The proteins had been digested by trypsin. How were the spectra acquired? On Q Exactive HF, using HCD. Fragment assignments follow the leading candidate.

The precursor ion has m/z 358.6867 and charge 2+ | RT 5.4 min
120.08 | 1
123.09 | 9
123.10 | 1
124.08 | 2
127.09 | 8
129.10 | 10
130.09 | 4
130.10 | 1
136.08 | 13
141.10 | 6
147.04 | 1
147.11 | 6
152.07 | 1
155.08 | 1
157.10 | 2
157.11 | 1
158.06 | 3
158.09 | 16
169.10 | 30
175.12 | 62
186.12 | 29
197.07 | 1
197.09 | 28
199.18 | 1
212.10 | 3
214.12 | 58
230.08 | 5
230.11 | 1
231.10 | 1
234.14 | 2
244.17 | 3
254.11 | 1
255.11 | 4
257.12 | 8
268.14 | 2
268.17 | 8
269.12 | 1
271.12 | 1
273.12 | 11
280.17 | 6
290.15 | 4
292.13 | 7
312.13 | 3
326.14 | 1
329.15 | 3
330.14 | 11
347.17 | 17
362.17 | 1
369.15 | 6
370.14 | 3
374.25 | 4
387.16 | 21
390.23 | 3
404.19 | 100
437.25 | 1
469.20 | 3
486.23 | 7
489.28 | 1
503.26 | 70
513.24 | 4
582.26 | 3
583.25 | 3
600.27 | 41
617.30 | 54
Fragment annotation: {"y1 +R": 175.12, "y2 +D": 290.15, "y3 +G": 347.17, "y4 +G": 404.19, "y5 +V": 503.26, "y6 +N": 617.30, "b2 +VN": 214.12, "y1-H2O": 157.11, "y1-NH3": 158.09, "y2-NH3": 273.12, "y3-NH3": 330.14, "y4-NH3": 387.16, "y5-NH3": 486.23, "y6-NH3": 600.27, "b2-NH3": 197.09, "a2": 186.12, "VG-CO internal": 129.10, "VG internal": 157.10, "GGD internal": 230.08, "VGGD internal": 329.15}
Candidate: VNVGGDR
Confidence: 0.99
Modifications: none; Chemical formula: C28H49N11O11; Precursor error: -3.4 ppm; Matched intensity: 76%; Observed mass: 715.359 Da; Residues whose order the peaks leave open: none